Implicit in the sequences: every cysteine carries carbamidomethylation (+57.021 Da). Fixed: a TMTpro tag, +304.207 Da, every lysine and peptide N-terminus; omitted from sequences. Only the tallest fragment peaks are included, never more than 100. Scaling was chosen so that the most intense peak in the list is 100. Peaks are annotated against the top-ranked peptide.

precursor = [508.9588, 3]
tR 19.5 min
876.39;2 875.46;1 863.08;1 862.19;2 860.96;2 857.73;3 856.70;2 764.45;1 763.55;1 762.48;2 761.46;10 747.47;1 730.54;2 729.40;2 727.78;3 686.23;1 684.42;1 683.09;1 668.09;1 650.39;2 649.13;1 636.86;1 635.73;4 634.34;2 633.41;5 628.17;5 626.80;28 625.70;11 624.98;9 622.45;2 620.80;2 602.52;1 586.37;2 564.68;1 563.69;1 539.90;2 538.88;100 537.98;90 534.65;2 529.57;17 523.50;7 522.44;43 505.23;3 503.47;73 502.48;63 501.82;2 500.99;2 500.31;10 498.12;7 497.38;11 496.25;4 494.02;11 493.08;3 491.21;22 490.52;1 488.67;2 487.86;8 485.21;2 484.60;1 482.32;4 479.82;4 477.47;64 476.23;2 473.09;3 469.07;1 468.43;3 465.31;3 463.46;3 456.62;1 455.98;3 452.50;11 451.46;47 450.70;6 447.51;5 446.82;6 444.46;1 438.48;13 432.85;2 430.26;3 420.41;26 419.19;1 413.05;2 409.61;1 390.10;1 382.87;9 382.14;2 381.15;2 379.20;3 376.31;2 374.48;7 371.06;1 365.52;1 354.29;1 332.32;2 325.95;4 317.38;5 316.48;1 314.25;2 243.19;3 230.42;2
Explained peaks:
m/z 451.46: y1
m/z 522.44: y2
m/z 650.39: y3
m/z 382.87: y4²⁺
m/z 446.82: y5²⁺
m/z 482.32: y6²⁺
m/z 376.31: b1
m/z 761.46: b5
m/z 438.48: b6²⁺
m/z 502.48: b7²⁺
m/z 537.98: b8²⁺
m/z 477.47: a2
m/z 452.50: y1 iso1
m/z 523.50: y2 iso1
m/z 762.48: b5 iso1
Call: AEGAQNQAK (99%)
Calculated monoisotopic mass: 1523.8553 Da | Precursor error: -0.5 ppm | Matched intensity: 43% | Backbone bonds with an ion: 7 of 8 | Protein match: Ribosome-binding protein 1 (RRBP1, Q9P2E9) | Position in protein: 292-300 | Organism: Homo sapiens | Order not shown by the fragments: E2-G3

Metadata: The sample derives from Homo sapiens. Sample details: material: cultured cells; health: pancreatic ductal adenocarcinoma (KRAS mutant); extract: total peptides (global proteome); multiplexed conditions: SCH772984 1 uM vs vehicle (DMSO), 1 h and 24 h; fraction: 16. The digestion used trypsin. The peptide ions were fragmented by CID; the mass spectrometer was Orbitrap Fusion Lumos. The fragment scans are low resolution (about ±0.5 m/z).